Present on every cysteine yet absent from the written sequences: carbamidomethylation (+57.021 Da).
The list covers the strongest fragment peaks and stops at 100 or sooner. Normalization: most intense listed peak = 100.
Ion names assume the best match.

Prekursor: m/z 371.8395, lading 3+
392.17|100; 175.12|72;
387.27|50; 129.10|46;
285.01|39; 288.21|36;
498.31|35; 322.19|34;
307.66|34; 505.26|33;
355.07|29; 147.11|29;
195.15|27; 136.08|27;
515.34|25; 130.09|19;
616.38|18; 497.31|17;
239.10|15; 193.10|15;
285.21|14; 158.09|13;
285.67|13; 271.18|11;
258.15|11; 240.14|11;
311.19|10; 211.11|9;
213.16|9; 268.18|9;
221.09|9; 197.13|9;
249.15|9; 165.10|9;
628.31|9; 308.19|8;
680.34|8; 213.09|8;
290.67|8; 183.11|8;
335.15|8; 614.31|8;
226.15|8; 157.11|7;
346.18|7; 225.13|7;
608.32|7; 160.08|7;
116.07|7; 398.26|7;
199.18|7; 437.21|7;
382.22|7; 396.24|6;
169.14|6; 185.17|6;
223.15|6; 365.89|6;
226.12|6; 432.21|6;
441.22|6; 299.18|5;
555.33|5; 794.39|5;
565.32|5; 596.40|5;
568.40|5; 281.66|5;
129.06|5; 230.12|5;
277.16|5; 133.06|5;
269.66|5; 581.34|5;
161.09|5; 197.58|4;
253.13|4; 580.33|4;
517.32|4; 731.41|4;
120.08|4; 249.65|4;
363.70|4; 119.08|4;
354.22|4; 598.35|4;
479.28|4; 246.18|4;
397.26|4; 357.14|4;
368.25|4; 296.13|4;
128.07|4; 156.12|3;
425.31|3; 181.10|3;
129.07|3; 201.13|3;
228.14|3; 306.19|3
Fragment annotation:
m/z 120.08: imm. F
m/z 157.11: y1-H2O
m/z 158.09: y1-NH3
m/z 175.12: y1
m/z 322.19: y2
m/z 432.21: y7-H2O++
m/z 437.21: y3
m/z 441.22: y7++
m/z 565.32: y4
m/z 680.34: y5
m/z 794.39: y6
Peptide: MTSNDKDFR 90%
PTMs: none; Formula: C45H72N14O17S; Precursor mass error: +4.1 ppm; Share of listed intensity explained: 14%; Bond coverage: 7 of 8; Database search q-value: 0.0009; Taxon: Bombyx mori; Precursor neutral mass: 1112.497 Da; Residues whose order the peaks leave open: M1-T2

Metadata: The sample comes from Bombyx mori. The sample: material: whole animal; time: egg, freshly laid (white); stage: egg. The proteins were cleaved with trypsin. MS2 spectra: HCD, acquired on Orbitrap Exploris 480.